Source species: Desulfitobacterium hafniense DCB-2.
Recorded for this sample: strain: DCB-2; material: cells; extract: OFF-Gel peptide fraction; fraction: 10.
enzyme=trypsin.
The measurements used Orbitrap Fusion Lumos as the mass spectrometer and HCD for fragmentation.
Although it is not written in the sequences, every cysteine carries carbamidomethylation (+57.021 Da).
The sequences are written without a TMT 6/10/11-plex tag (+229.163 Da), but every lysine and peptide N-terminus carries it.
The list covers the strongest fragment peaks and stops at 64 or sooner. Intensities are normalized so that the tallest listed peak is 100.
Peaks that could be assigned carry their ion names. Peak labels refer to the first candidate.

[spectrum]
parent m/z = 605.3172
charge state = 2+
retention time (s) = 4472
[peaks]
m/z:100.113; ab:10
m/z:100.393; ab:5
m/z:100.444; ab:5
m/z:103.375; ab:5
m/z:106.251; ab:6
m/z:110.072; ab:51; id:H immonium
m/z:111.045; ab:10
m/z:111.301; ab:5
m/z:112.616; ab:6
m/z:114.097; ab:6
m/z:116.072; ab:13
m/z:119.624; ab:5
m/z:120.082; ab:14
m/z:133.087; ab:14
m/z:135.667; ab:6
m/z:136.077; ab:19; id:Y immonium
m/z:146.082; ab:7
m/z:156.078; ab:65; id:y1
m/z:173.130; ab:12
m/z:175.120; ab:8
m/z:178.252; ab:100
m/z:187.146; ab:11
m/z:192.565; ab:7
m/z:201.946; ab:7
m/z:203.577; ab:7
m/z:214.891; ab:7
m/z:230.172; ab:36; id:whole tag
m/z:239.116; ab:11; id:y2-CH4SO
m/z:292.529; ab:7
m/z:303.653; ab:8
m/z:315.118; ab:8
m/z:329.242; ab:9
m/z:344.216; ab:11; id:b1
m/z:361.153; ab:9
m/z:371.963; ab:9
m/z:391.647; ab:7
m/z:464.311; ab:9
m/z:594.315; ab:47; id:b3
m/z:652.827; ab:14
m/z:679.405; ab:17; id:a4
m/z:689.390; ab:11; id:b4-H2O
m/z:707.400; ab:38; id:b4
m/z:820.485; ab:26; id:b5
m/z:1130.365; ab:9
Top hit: NYSILSM[Oxidation]H (secure)
Matched intensity: 48%
Cleavages seen: 5 of 7
Source protein: Hydrogenase expression/formation protein HypD (Dhaf_3634, B8FQW4)
Location: 164-171
Measured neutral mass: 1208.620 Da
Stretches of unproven order: Y2-S3, S6-M7